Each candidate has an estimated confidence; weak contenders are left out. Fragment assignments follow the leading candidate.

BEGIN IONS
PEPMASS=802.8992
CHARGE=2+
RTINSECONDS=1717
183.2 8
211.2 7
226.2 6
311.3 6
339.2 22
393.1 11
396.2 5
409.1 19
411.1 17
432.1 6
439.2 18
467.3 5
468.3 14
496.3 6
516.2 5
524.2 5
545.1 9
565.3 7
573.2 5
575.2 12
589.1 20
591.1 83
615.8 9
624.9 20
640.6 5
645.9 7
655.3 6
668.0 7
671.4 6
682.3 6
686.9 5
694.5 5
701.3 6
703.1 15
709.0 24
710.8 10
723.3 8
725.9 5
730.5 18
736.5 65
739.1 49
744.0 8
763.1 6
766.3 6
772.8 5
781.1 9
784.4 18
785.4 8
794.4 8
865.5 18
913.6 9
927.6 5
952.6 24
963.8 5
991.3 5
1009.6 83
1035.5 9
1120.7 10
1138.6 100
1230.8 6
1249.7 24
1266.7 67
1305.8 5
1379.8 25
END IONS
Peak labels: 226.2 b3+ | 311.3 a4+ | 339.2 b4+ | 439.2 y3+ | 467.3 b5+ | 624.9 y11-H2O++ | 736.5 y6+ | 739.1 y13++ | 865.5 y7+ | 952.6 y8+ | 1009.6 y9+ | 1035.5 b11-H2O+ | 1120.7 y10-H2O+ | 1138.6 y10+ | 1249.7 b13-H2O+ | 1266.7 y11+ | 1379.8 y12+
Shortlist: {"GAPLQEGSEPSITYR": "99%"}
Mods: none
Molecular formula: C69H109N19O25
Precursor mass error: -0.2 ppm
Matched intensity: 53%
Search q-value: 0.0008
Precursor neutral mass: 1603.784 Da

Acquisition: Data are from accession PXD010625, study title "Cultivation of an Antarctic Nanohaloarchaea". Sample conditions: run type: fraction series; organism: Candidatus Nanohaloarchaeum antarcticus with Halorubrum lacusprofundi (enrichment co-culture); material: cells (whole cell protein extract); extract: SDS-PAGE gel slice, in-gel trypsin digest; fraction: gel slice 175-315 kDa. Protease used: trypsin. Instrument | Orbitrap Fusion Lumos. Expect fragment mass errors of up to 0.5 m/z.